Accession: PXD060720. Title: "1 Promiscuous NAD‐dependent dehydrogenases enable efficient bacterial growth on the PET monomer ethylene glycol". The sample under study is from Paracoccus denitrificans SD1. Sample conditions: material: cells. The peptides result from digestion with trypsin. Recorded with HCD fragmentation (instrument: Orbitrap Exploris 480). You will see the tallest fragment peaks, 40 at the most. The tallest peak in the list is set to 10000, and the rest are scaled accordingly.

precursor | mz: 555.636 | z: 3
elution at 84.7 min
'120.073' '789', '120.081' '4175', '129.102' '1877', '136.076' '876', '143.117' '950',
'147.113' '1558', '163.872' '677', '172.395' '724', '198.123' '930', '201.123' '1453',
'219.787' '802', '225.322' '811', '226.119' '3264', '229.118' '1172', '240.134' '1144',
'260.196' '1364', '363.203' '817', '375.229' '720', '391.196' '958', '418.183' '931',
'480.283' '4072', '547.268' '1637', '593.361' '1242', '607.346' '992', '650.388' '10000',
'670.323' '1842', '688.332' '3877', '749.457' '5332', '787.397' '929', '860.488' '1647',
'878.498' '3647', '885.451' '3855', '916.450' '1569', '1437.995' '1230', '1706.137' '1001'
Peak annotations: {"y1 +K": 147.113, "y2 +I": 260.196, "y4 +GY": 480.283, "y5 +L": 593.361, "y6 +G": 650.388, "y7 +V": 749.457, "y7^2+": 375.229, "y8 +E": 878.498, "b6": 688.332, "b7 +V": 787.397, "b8 +E": 916.450, "y1-H2O": 129.102, "y8-H2O": 860.488, "b2-H2O": 240.134, "b6-H2O": 670.323, "internal VE-CO": 201.123, "internal VE": 229.118, "internal GLGY": 391.196, "imm. Y": 136.076}
Proposed peptide: EKMDALVEVGLGYIK
Conf.: 99%
Chemical formula: C75H125N17O23S; Monoisotopic mass: 1663.8855 Da; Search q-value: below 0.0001